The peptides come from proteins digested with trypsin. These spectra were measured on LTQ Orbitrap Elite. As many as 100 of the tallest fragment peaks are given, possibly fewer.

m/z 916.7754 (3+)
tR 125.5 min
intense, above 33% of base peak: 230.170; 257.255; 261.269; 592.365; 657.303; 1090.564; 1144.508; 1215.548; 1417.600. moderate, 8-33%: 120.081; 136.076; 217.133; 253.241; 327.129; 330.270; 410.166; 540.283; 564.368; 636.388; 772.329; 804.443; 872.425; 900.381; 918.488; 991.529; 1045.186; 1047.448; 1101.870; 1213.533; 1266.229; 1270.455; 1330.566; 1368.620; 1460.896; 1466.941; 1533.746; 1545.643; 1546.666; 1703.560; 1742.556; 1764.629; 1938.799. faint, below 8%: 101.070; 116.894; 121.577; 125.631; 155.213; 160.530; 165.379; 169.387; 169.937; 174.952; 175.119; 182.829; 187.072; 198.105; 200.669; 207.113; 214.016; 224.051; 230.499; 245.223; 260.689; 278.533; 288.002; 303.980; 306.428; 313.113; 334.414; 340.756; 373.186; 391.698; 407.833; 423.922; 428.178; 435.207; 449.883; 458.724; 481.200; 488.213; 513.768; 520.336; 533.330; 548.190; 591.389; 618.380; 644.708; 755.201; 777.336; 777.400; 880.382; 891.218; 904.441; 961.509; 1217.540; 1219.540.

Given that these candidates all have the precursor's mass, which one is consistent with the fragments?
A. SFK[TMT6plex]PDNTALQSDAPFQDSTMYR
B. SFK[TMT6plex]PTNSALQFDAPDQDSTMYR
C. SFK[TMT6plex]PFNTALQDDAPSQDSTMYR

SFK[TMT6plex]PDNTALQSDAPFQDSTMYR, listed as A. Matched b and y ions by option: 15 for A, 6 for B and 5 for C.

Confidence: 0.99
Peak identities: imm. Q = 101.070, imm. F = 120.081, imm. Y = 136.076, y1 = 175.119, internal DA = 187.072, a2 = 207.113, tag ion = 230.170, internal PDN = 327.129, internal PFQ = 373.186, internal PDNT = 428.178, internal PFQD = 488.213, a3 = 564.368, b3 = 592.365, y5 = 657.303, y6 = 772.329, b5 = 804.443, y7 = 900.381, b6 = 918.488, y8 = 1047.448, b8 = 1090.564, y9 = 1144.508, y10 = 1215.548, y11 = 1330.566, y12 = 1417.600, b12 = 1533.746, y13 = 1545.643